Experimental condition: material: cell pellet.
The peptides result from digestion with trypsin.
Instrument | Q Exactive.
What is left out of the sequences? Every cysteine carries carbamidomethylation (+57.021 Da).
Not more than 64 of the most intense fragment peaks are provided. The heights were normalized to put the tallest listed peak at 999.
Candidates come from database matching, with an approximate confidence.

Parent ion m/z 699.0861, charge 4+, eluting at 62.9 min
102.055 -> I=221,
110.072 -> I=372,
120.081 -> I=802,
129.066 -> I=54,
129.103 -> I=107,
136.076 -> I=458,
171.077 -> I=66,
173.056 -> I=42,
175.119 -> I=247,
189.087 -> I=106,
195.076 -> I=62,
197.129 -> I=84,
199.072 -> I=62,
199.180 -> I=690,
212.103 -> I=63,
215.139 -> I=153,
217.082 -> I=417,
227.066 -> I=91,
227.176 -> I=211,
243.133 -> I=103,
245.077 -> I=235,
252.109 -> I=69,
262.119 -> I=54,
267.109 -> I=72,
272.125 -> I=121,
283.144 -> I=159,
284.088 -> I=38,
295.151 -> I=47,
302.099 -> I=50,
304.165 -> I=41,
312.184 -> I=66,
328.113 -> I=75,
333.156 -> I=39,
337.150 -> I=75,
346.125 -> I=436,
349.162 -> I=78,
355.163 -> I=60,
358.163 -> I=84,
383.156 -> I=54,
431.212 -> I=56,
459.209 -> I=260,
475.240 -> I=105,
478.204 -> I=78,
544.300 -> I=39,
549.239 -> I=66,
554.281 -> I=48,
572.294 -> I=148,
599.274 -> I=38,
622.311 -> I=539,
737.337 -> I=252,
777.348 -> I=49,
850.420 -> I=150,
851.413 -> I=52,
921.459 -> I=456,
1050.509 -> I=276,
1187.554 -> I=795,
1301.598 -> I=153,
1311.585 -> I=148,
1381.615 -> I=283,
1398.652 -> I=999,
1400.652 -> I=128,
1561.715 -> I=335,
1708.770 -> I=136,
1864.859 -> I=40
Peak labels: 175.119 -> y1 +R | 475.240 -> y3 +YH | 622.311 -> y4 +F | 737.337 -> y5 +D | 850.420 -> y6 +I | 921.459 -> y7 +A | 1050.509 -> y8 +E | 1187.554 -> y9 +H | 1301.598 -> y10 +N | 1398.652 -> y11 +P | 1561.715 -> y12 +Y | 1708.770 -> y13 +F | 1864.859 -> y15 +GV | 227.176 -> b2 +II | 572.294 -> b5 +TDE | 295.151 -> y2-NH3 | 1381.615 -> y11-NH3 | 554.281 -> b5-H2O | 199.180 -> a2 | 544.300 -> a5 | 173.056 -> DG internal | 189.087 -> TD-CO internal | 197.129 -> IT-H2O internal | 199.072 -> TD-H2O internal | 212.103 -> PN internal | 215.139 -> IT internal | 217.082 -> TD internal | 227.066 -> DE-H2O internal | 243.133 -> EI internal | 245.077 -> DE internal | 252.109 -> NH internal | 267.109 -> HE internal | 272.125 -> DGV internal | 284.088 -> EDG-H2O internal | 302.099 -> EDG internal | 304.165 -> GVF internal | 328.113 -> TDE-H2O internal | 346.125 -> TDE internal | 349.162 -> PNH internal | 358.163 -> DEI internal | 459.209 -> ITDE internal | 478.204 -> PNHE internal | 549.239 -> PNHEA internal | 102.055 -> imm E | 110.072 -> imm H | 120.081 -> imm F | 136.076 -> imm Y
Plausible peptides: {"IITDEIEDGVFYPNHEAIDFYHR": "99%"}
Modified residues: none | Elemental formula: C128H181N31O40 | Theoretical neutral mass: 2792.3082 Da | Precursor mass error: +2.5 ppm | Intensity explained: 89% | Bond coverage: 15 of 22 | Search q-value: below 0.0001 | From protein: 6-phospho-beta-glucosidase (bglA, A0A0B7GVP2) | Residues: 43-65 | Precursor neutral mass: 2792.315 Da